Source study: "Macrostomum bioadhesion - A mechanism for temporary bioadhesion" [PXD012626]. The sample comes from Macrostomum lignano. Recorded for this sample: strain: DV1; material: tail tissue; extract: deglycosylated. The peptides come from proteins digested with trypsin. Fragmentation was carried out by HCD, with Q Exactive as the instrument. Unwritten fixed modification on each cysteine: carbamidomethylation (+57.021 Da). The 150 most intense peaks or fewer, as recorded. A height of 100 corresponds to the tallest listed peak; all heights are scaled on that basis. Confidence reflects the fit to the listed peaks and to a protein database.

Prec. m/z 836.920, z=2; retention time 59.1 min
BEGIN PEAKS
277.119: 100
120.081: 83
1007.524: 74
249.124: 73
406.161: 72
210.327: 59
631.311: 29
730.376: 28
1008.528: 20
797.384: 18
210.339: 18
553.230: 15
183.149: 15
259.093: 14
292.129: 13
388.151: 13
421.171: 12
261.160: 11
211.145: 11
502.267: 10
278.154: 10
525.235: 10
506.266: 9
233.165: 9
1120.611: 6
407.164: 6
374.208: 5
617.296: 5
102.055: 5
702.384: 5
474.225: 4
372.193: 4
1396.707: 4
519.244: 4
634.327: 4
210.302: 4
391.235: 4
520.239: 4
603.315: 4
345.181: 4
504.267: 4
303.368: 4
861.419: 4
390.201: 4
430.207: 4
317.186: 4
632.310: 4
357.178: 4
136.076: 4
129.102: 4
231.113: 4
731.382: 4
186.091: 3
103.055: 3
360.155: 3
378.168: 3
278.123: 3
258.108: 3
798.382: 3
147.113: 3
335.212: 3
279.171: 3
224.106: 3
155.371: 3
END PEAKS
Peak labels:
ion	m/z
imm. E	102.055
imm. F	120.081
y1-H2O	129.102
imm. Y	136.076
y1	147.113
int(LP-CO)	183.149
int(LP)	211.145
int(FL-CO)	233.165
a2	249.124
int(QE)	258.108
int(EE)	259.093
int(FL)	261.160
b2	277.119
b2 13C	278.123
y2	278.154
int(YQ)	292.129
int(QEV)	357.178
int(EFL-H2O)	372.193
int(PIY)	374.208
a3	378.168
b3-H2O	388.151
int(EFL)	390.201
b3	406.161
b3 13C	407.164
int(YQE)	421.171
int(PIYQ)	502.267
y8++	504.267
y4	506.266
int(EEFL)	519.244
int(YQEV)	520.239
a4	525.235
b4	553.230
y5-NH3	617.296
int(PIYQE)	631.311
int(PIYQE) 13C	632.310
y5	634.327
int(PIYQEV)	730.376
int(PIYQEV) 13C	731.382
y6	797.384
y6 13C	798.382
y8	1007.524
y8 13C	1008.528
y9	1120.611
y11	1396.707
Proposed peptide: FEEFLPIYQEVMK
How sure: 99%
Not ruled out: -
Modifications: none; Monoisotopic mass: 1671.8218 Da; Intensity explained: 84%; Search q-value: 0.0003; Measured neutral mass: 1671.825 Da; Residues the ladder does not order: F1-E2, P6-I7, E10-V11